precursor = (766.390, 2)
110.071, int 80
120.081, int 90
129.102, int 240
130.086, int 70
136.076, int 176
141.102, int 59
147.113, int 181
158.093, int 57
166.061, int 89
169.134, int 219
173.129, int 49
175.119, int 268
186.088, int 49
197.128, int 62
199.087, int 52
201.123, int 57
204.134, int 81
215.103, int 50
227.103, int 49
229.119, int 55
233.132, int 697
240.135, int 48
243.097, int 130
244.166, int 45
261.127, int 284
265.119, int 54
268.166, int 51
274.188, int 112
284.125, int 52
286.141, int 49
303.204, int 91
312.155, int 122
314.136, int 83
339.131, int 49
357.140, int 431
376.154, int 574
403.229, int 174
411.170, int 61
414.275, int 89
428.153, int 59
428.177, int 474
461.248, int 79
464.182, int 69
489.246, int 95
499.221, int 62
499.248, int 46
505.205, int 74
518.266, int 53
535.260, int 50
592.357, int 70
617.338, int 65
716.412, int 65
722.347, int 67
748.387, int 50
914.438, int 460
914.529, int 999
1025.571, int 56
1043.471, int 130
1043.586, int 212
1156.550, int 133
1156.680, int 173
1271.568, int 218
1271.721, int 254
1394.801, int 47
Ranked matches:
#1 M(+15.99)IDLEPTVVDEVR | 99%
PTMs: oxidation on M1
Chemical formula: C65H110N16O24S
Calculated mass: 1530.7600 Da
Intensity explained: 25%
Cleavages seen: 5 of 12
Protein: Tubulin alpha-8 chain (TUBA8, Q9NY65)
Position in protein: 67-79
Organism: Homo sapiens
Precursor neutral mass: 1530.765 Da
Residues whose order the peaks leave open: M1-I2, L4-D10
Peak labels:
233.132,a2
376.154,b3
261.127,b2
175.119,y1
403.229,y3
312.155,b3-CH4SO
274.188,y2
197.128,b2-CH4SO
158.093,y1-NH3

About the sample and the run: The material is from Homo sapiens. Conditions of this sample: clinical group: histologically normal; time: adult; material: frontal cortex; extract: basic reversed-phase peptide fractionation; method: basic reversed-phase fractionation, LTQ Orbitrap Elite; fraction: 20. The data were collected using HCD fragmentation.